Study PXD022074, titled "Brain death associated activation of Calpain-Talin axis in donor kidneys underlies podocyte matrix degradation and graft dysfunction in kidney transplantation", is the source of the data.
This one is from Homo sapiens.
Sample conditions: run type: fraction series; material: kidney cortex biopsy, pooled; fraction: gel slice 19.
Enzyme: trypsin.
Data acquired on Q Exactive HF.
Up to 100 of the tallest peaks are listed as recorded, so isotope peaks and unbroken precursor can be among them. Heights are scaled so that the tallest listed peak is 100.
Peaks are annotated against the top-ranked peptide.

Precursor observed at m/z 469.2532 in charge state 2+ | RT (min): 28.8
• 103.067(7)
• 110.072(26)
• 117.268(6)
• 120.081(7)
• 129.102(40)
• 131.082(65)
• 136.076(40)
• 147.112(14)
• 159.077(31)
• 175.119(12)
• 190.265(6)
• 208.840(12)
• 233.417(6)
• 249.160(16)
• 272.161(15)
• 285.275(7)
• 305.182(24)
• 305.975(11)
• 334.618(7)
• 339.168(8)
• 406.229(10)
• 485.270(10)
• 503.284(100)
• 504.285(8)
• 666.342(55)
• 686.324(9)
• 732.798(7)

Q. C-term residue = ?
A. Lysine (K)

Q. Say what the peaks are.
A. 129.10 [y1-H2O+], 131.08 [a2+], 136.08 [imm(Y)], 147.11 [y1+], 159.08 [b2+], 272.16 [b3+], 305.18 [y3+], 406.23 [y4+], 485.27 [y5-H2O+], 503.28 [y5+], 504.29 [y5+ iso1], 666.34 [y6+]

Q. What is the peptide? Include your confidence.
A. SAIYPTSAK [99%]

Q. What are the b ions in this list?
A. b2 and b3.

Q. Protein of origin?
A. Mitochondrial peptide methionine sulfoxide reductase (MSRA, Q9UJ68), residues 159 to 167.